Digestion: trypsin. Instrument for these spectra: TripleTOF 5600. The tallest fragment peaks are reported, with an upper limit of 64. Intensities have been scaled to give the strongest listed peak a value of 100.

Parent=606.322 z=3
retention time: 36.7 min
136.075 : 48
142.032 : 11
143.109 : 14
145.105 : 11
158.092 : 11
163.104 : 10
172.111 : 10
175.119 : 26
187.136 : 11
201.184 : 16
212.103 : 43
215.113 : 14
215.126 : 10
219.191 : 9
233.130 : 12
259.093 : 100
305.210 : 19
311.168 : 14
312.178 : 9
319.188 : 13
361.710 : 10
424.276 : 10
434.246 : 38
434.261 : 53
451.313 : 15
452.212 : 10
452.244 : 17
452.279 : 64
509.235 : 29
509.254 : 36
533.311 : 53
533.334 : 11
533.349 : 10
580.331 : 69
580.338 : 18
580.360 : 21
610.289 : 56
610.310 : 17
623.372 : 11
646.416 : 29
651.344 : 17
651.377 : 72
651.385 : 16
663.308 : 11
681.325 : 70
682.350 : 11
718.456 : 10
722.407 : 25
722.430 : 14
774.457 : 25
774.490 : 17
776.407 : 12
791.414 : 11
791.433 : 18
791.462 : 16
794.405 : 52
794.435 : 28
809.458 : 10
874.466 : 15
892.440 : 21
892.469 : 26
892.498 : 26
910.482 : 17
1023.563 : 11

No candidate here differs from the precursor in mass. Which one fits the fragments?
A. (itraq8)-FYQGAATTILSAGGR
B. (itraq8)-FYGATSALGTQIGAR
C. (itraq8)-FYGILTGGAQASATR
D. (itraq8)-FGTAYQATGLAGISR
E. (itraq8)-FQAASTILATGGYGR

E fits best. b and y ions with a match: 3 for A, 2 for B, 2 for C, 3 for D and 12 for E.

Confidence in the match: high
Fragment assignments:
651.38 → b3
681.33 → y7
452.28 → b1
610.29 → y6
794.41 → y8
136.08 → immonium Y
509.25 → y5
892.47 → b6-H2O
175.12 → y1
722.41 → b4
305.21 → intact tag
791.43 → b5-H2O
580.34 → b2
610.31 → y13-H2O++
910.48 → b6
215.11 → y2-NH3
776.41 → y8-H2O
663.31 → y7-H2O
1023.56 → b7
158.09 → y1-NH3
623.37 → a3
809.46 → b5
424.28 → a1